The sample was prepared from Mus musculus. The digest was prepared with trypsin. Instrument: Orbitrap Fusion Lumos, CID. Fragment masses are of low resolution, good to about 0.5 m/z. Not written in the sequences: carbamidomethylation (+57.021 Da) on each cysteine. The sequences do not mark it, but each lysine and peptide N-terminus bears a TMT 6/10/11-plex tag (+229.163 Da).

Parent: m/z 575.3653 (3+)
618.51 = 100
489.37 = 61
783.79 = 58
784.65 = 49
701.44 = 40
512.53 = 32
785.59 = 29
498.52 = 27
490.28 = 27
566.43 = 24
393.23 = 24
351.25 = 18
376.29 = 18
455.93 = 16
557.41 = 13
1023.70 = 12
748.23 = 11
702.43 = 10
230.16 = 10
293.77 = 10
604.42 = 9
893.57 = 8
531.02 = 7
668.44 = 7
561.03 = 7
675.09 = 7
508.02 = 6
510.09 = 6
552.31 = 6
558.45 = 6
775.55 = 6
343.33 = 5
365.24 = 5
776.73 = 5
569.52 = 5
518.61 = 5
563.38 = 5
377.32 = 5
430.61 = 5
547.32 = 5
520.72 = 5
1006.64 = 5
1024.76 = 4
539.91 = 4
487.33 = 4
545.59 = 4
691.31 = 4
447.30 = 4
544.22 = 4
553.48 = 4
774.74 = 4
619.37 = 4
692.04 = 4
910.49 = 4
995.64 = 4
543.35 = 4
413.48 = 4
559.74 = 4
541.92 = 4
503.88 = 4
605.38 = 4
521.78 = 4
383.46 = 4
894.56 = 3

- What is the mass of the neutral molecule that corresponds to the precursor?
  It comes to 1723.074 Da, via (m/z − 1.00728) × 3.

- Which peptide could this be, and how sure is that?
  LSRVPAGLPDLK (99%)

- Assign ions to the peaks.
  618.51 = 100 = b10^2
489.37 = 61 = y2
783.79 = 58 = ?
784.65 = 49 = ?
701.44 = 40 = y4
512.53 = 32 = b8^2
785.59 = 29 = ?
498.52 = 27 = ?
490.28 = 27 = y2 isotope
566.43 = 24 = ?
393.23 = 24 = ?
351.25 = 18 = y4^2
376.29 = 18 = y1
455.93 = 16 = b7^2
557.41 = 13 = ?
1023.70 = 12 = b8
748.23 = 11 = ?
702.43 = 10 = y4 isotope
230.16 = 10 = ?
293.77 = 10 = b3^2
604.42 = 9 = y3
893.57 = 8 = b7-17
531.02 = 7 = ?
668.44 = 7 = b4-17
561.03 = 7 = ?
675.09 = 7 = b11^2
508.02 = 6 = ?
510.09 = 6 = ?
552.31 = 6 = ?
558.45 = 6 = ?
775.55 = 6 = ?
343.33 = 5 = ?
365.24 = 5 = ?
776.73 = 5 = ?
569.52 = 5 = ?
518.61 = 5 = ?
563.38 = 5 = ?
377.32 = 5 = y1 isotope
430.61 = 5 = ?
547.32 = 5 = ?
520.72 = 5 = ?
1006.64 = 5 = b8-17
1024.76 = 4 = b8 isotope
539.91 = 4 = ?
487.33 = 4 = ?
545.59 = 4 = ?
691.31 = 4 = ?
447.30 = 4 = ?
544.22 = 4 = ?
553.48 = 4 = ?
774.74 = 4 = ?
619.37 = 4 = ?
692.04 = 4 = ?
910.49 = 4 = b7
995.64 = 4 = ?
543.35 = 4 = ?
413.48 = 4 = ?
559.74 = 4 = ?
541.92 = 4 = ?
503.88 = 4 = ?
605.38 = 4 = y3 isotope
521.78 = 4 = ?
383.46 = 4 = ?
894.56 = 3 = b7-17 isotope

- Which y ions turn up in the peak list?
  y1, y2, y3 and y4.

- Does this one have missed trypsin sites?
  Number missed: 1, directly after R3.